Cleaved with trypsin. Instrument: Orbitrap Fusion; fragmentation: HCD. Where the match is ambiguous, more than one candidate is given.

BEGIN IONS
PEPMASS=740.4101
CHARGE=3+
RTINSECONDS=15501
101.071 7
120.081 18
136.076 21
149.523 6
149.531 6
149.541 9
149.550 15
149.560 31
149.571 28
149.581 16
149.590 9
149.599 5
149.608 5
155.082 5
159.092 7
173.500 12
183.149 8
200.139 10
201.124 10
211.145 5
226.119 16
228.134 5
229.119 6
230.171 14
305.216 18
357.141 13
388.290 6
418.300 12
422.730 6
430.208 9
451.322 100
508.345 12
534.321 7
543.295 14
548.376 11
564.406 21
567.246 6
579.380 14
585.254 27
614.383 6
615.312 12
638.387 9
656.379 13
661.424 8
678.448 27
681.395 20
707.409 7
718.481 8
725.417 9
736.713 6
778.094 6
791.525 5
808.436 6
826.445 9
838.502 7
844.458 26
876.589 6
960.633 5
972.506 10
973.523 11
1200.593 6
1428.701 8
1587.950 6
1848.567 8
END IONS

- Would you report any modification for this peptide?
  Yes. Modification entry: a TMTpro tag on K18.

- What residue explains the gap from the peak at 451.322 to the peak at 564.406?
  A gap of 113.084 fits leucine or isoleucine (L/I), residue mass 113.084.

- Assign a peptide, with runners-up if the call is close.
  LPQFGISTPGSDLDINIK[TMTpro] [firm]

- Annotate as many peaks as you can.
  451.322 y1, 564.406 y2, 678.448 y3, 211.145 b2, 543.295 b5, 656.379 b6, 844.458 b8, 1200.593 b12, 1428.701 b14, 661.424 y3-17, 826.445 b8-18, 183.149 a2, 357.141 PGSD internal, 430.208 PQFG internal, 585.254 PGSDLD internal, 101.071 immonium Q, 120.081 immonium F, 305.216 intact tag

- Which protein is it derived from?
  AHNAK nucleoprotein (Ahnak, E9Q616), residues 5188 to 5205.

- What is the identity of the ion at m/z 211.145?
  m/z 211.145 represents b2, namely the first 2 residues (LP), charge 1+.

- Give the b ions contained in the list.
  b2, b5, b6, b8, b12 and b14.